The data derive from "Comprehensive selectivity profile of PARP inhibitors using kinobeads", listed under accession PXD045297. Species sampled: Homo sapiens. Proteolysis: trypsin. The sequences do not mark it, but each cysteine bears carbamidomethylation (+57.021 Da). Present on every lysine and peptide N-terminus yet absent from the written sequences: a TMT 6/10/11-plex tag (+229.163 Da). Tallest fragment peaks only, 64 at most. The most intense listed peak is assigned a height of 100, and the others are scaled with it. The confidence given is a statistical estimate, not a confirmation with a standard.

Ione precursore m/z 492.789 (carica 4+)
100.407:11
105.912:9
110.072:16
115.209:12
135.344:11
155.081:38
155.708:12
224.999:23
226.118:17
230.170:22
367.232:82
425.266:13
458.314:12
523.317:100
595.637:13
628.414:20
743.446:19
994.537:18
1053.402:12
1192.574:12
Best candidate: HVGLPGALGGHDGLGLLR - 0.90
Molecular formula: C85[13C]4H147N26[15N]O23; Bonds covered: 6 of 17; Protein's organism: Homo sapiens; Residues whose order the peaks leave open: V2-G3, L4-L8, G9-H11, G13-L14, G15-R18
Peaks accounted for: y4 at 458.314, y6 at 628.414, y7 at 743.446, y10 at 994.537, b1 at 367.232, b3 at 523.317, int(PG) at 155.081, int(PGA) at 226.118, imm. H at 110.072, cleaved tag at 230.170